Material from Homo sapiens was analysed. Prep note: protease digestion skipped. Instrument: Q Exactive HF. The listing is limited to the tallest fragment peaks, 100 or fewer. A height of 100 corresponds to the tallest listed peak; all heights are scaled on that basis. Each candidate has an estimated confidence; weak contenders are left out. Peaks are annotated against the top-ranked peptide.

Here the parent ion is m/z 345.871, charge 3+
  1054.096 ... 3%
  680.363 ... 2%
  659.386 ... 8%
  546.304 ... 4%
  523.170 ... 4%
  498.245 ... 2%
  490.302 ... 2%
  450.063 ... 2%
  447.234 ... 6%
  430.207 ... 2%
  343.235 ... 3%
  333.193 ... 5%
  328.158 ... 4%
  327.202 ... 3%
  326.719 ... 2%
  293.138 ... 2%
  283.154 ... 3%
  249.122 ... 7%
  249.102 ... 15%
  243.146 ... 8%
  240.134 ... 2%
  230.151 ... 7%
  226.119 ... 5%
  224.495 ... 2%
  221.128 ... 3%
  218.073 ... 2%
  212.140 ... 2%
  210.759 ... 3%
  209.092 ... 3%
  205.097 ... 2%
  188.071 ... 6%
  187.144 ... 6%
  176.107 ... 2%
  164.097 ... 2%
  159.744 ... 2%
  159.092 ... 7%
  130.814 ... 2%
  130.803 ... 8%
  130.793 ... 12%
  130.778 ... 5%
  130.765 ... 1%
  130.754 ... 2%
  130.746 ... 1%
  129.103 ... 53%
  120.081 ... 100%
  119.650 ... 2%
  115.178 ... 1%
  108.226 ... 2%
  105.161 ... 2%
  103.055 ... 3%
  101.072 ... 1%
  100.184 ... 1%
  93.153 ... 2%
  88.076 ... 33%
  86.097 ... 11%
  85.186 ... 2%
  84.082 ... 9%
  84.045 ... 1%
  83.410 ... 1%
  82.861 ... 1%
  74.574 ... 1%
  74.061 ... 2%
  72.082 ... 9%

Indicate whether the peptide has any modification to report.
No, none.

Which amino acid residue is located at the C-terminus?
Residue: tryptophan (W).

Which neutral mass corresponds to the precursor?
1034.591 Da [(m/z − 1.00728) × 3].

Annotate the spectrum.
205.097 (y1 +W); 333.193 (y2 +K); 447.234 (y3 +N); 546.304 (y4 +V); 659.386 (y5 +I); 249.122 (b2 +FT); 490.302 (b4 +KI); 430.207 (y3-NH3); 221.128 (a2); 212.140 (internal TK-H2O); 230.151 (internal TK); 243.146 (internal NK); 327.202 (internal IVN); 343.235 (internal TKI); 72.082 (immonium V); 74.061 (immonium T); 84.082 (immonium K-NH3); 86.097 (immonium L/I); 120.081 (immonium F); 159.092 (immonium W)

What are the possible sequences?
FTKIVNKW
Assignment confidence: confident, 99%

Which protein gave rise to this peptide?
Pre-mRNA-processing-splicing factor 8 (PRPF8, Q6P2Q9), residues 1256 to 1263.

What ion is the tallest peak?
Peak at m/z 120.081, assigned immonium F: the immonium ion of phenylalanine.